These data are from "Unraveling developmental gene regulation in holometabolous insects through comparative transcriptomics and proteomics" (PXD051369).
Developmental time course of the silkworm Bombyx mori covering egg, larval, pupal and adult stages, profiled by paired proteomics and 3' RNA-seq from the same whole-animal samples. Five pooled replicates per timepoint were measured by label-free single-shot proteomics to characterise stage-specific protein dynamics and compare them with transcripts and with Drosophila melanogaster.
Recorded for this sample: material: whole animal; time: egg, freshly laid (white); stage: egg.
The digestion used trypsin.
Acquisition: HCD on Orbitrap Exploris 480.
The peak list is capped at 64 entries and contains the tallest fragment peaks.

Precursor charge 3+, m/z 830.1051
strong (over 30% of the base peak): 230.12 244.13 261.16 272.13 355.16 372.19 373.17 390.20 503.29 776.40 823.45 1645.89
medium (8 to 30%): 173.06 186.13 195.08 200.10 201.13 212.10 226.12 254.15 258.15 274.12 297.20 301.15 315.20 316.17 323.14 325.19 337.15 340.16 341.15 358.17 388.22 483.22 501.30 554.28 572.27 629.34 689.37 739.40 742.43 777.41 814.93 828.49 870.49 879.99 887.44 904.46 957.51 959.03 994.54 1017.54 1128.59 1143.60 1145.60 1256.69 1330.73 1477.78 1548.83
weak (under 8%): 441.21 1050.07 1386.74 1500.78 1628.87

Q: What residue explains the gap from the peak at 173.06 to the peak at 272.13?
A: gap=99.07; residue=valine (V); residue mass=99.07

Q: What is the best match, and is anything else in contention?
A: DGVTQAGTLPAFK(+57.02)QIQSWIENK (90%)

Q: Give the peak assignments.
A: 261.16 y2 +NK, 390.20 y3 +E, 503.29 y4 +I, 689.37 y5 +W, 776.40 y6 +S, 904.46 y7 +Q, 1017.54 y8 +I, 1145.60 y9 +Q, 1330.73 y10 +K(+57.02), 1477.78 y11 +F, 739.40 y11²⁺, 1548.83 y12 +A, 1645.89 y13 +P, 823.45 y13²⁺, 879.99 y14²⁺ +L, 959.03 y16²⁺ +GT, 994.54 y17²⁺ +A, 173.06 b2 +DG, 272.13 b3 +V, 373.17 b4 +T, 572.27 b6 +QA, 372.19 y3-H2O, 1128.59 y9-NH3, 1628.87 y13-NH3, 814.93 y13-NH3²⁺, 355.16 b4-H2O, 483.22 b5-H2O, 244.13 a3, 200.10 internal QA, 201.13 internal VT, 212.10 internal TQ-H2O, 230.12 internal TQ, 258.15 internal GVT, 274.12 internal SW, 301.15 internal TQA, 316.17 internal PAF, 358.17 internal TQAG, 629.34 internal PAFK(+57.02)Q, 742.43 internal PAFK(+57.02)QI

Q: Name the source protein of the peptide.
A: Vitellogenin (VG, Q27309), residues 503 to 524; the same sequence is also encoded elsewhere (other genes: 1).

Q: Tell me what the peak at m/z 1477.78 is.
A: Peak at m/z 1477.78, assigned y11: the last 11 residues (FKQIQSWIENK), charge 1+.

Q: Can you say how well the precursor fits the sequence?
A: From the calculated m/z, 830.0992, an error of +7.1 ppm follows.